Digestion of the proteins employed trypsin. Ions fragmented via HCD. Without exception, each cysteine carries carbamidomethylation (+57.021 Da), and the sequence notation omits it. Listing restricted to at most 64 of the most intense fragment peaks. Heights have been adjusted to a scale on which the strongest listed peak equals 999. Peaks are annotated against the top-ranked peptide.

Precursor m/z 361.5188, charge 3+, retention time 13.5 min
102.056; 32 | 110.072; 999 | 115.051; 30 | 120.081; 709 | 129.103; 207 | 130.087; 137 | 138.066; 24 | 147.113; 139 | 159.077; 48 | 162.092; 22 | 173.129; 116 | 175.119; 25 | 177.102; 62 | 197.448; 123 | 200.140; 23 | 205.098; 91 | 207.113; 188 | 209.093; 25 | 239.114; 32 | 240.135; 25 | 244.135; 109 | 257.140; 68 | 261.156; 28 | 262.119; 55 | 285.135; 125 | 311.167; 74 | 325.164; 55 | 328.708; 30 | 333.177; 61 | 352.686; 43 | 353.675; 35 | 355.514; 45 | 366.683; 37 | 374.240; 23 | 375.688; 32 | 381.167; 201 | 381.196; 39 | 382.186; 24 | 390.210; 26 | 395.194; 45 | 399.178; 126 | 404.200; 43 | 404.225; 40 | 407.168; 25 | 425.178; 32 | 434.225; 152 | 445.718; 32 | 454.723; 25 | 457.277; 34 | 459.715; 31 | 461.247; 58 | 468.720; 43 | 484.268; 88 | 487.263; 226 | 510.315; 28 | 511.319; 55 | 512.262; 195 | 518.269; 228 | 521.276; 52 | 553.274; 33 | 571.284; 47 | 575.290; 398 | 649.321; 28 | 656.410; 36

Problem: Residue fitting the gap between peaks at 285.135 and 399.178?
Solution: The separation is 114.043, consistent with asparagine (N) at residue mass 114.043.

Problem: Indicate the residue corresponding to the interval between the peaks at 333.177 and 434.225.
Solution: Gap: 101.048 | Match: threonine (T) | Residue mass: 101.048

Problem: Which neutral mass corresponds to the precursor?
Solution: 1081.535 Da, calculated as (m/z − 1.00728) × 3.

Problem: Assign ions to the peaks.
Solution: 147.113 y1 +K | 333.177 y3 +GE | 434.225 y4 +T | 571.284 y5 +H | 285.135 b2 +HF | 399.178 b3 +N | 512.262 b4 +I | 649.321 b5 +H | 325.164 b5^2 | 375.688 b6^2 +T | 404.200 b7^2 +G | 468.720 b8^2 +E | 129.103 y1-H2O | 130.087 y1-NH3 | 553.274 y5-H2O | 381.167 b3-H2O | 366.683 b6-H2O^2 | 395.194 b7-H2O^2 | 459.715 b8-H2O^2 | 257.140 a2 | 484.268 a4 | 355.514 precursor-H2O^3 | 159.077 int(TG) | 239.114 int(HT) | 262.119 int(FN) | 425.178 int(HTGE) | 102.056 imm(E) | 110.072 imm(H) | 120.081 imm(F)

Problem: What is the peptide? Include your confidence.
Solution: HFNIHTGEK
Confidence: 99%

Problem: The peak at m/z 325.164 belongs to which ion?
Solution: m/z: 325.164 | Ion: b5^2 | Description: the first 5 residues (HFNIH), charge 2+